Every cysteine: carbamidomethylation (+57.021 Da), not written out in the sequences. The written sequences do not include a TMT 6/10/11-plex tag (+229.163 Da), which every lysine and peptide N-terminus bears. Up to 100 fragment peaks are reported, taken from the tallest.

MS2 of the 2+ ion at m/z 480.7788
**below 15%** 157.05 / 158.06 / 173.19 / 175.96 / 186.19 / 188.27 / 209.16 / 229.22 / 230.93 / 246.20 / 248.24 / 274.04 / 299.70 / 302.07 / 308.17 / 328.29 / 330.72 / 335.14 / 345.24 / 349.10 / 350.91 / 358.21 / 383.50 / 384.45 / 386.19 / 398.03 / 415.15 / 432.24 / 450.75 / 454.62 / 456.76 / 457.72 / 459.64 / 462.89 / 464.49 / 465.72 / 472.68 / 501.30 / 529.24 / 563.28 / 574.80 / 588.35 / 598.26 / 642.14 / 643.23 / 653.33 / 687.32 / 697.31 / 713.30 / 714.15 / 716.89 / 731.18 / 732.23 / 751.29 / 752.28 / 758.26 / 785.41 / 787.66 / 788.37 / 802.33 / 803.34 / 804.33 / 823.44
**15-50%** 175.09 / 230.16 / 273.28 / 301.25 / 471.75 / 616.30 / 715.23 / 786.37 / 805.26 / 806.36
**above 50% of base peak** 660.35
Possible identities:
#1 APMSVAR: 0.99
Mass error: +0.5 ppm | Share of listed intensity explained: 59% | Backbone bonds with an ion: 6 of 6 | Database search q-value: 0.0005 | Observed mass: 959.543 Da
Assigned peaks:
158.06	y1-17
175.09	y1
273.28	a1 or y5-18^2
301.25	b1
398.03	b2
432.24	y4
471.75	precursor-18^2
529.24	b3
563.28	y5
598.26	b4-18
616.30	b4
643.23	y6-17
660.35	y6
687.32	a5
697.31	b5-18
715.23	b5
786.37	b6

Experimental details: The sample was obtained from Paratrimastix pyriformis. The sample: material: cells; tmt channels: differential centrifugation subcellular fractions (LOPIT). Protease for the digest: trypsin. Data were collected with CID fragmentation on Orbitrap Fusion. Expect fragment mass errors of up to 0.5 m/z.